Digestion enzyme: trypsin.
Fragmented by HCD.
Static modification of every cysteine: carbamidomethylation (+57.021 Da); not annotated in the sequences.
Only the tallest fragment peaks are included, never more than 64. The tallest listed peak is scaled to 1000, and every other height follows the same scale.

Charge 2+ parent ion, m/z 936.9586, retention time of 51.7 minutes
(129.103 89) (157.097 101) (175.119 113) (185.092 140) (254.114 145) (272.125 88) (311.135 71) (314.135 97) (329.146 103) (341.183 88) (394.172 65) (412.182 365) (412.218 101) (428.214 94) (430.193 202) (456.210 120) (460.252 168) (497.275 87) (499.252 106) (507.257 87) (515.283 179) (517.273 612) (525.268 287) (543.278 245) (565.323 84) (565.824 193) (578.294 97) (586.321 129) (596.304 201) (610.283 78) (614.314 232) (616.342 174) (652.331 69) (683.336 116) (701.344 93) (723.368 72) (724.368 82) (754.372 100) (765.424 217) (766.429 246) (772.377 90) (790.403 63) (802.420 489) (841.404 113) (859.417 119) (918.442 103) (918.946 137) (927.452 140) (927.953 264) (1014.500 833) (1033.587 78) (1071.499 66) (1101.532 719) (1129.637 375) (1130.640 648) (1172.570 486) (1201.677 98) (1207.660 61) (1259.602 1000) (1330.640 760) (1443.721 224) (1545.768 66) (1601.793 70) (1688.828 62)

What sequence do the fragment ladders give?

With m/z 936.9586 and charge 2+, the precursor has a neutral mass of 1871.903 Da.

y series from the C-terminal end, starting value H2O + H+ (19.018):
y1 175.119: +156.101 = R
y 460.252: +285.133 = a gap (could be E + R, or V + W, in either order)
y 517.273: +57.021 = G
y 616.342: +99.069 = V
y 802.420: +186.078 = W
y 1014.500: +212.080 = a gap (could be D + P, in either order)
y 1101.532: +87.032 = S
y 1172.570: +71.038 = A
y 1259.602: +87.032 = S
y 1330.640: +71.038 = A
y 1443.721: +113.081 = L/I
y 1601.793: +158.072 = a gap (could be A + S, or G + T, in either order)
y 1688.828: +87.035 = S
From the end of the y ladder to the whole peptide (MH+): 184.08 = a gap (could be P + S, in either order)

Start at 1.007 (a proton) and follow the b series from the N-terminus:
b2 185.092: +184.085 = a gap (could be P + S, in either order)
b3 272.125: +87.033 = S
b4 329.146: +57.021 = G
b5 430.193: +101.047 = T
b6 543.278: +113.085 = L/I
b7 614.314: +71.036 = A
b8 701.344: +87.030 = S
b9 772.377: +71.033 = A
b10 859.417: +87.040 = S
b12 1071.499: +212.082 = a gap (could be D + P, in either order)

These singly charged ions give only part of the sequence: [184.085 Da]SGTLASAS[212.082 Da]WVG[285.133 Da]R. Read L as L or I.

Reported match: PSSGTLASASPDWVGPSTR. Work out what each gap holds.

- PS: calculated 184.085, observed 184.085
- PD: calculated 212.080, observed 212.082
- PST: calculated 285.132, observed 285.133
The whole peptide comes to 1871.901 Da, against 1871.903 measured.

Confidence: 0.99
Annotation: 175.12 y1 | 460.25 y4 | 517.27 y5 | 616.34 y6 | 802.42 y7 | 1014.50 y9 | 1101.53 y10 | 1172.57 y11 | 1259.60 y12 | 1330.64 y13 | 1443.72 y14 | 1601.79 y16 | 1688.83 y17 | 185.09 b2 | 272.13 b3 | 329.15 b4 | 430.19 b5 | 543.28 b6 | 614.31 b7 | 701.34 b8 | 772.38 b9 | 859.42 b10 | 1071.50 b12 | 254.11 b3-H2O | 311.14 b4-H2O | 412.18 b5-H2O | 525.27 b6-H2O | 596.30 b7-H2O | 683.34 b8-H2O | 754.37 b9-H2O | 841.40 b10-H2O | 157.10 a2 | 515.28 a6 | 586.32 a7 | 927.95 p-H2O^2 | 341.18 int VGPS